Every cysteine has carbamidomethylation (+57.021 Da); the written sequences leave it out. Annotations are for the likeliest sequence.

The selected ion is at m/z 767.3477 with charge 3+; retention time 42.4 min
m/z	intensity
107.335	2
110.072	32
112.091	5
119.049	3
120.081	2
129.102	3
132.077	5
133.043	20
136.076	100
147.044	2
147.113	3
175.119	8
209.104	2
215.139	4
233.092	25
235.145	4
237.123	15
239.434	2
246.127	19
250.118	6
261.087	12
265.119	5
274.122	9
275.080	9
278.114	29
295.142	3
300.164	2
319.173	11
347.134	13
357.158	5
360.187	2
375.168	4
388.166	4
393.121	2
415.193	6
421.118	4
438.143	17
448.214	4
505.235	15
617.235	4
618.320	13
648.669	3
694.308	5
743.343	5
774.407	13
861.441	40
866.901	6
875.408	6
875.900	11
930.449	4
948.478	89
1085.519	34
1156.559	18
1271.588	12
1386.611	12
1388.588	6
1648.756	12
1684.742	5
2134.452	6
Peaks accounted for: 110.072 [H immonium]; 133.043 [C(cam) immonium]; 136.076 [Y immonium]; 175.119 [y1]; 209.104 [internal AH]; 215.139 [internal LT]; 237.123 [internal TY-CO]; 246.127 [internal CL-CO]; 250.118 [a2]; 261.087 [b2-NH3]; 265.119 [internal TY]; 274.122 [internal CL]; 275.080 [internal NC]; 278.114 [b2]; 319.173 [y3]; 357.158 [internal CLT-H2O]; 375.168 [internal CLT]; 388.166 [internal NCL]; 421.118 [b3-NH3]; 438.143 [b3]; 448.214 [y4]; 505.235 [y5]; 618.320 [y6]; 743.343 [y15++]; 774.407 [y8]; 861.441 [y9]; 866.901 [y17-NH3++]; 875.408 [y17++]; 930.449 [y10-H2O]; 948.478 [y10]; 1085.519 [y11]; 1156.559 [y12]; 1271.588 [y13]; 1386.611 [y14]; 1648.756 [y16]
Match: YNCLTYVDDAHSSGVLGESGR
Confidence: very strong
PTMs: only the fixed ones
Formula: C96H146N28O36S
Error: +1.6 ppm
Cleavages seen: 17 of 20

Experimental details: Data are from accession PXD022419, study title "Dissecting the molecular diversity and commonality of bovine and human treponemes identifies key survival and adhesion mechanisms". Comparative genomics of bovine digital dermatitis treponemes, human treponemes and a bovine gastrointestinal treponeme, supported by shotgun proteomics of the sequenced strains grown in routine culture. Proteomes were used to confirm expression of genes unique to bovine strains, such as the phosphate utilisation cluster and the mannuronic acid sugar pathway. The protease used was trypsin. Mass spectrometer: Q Exactive.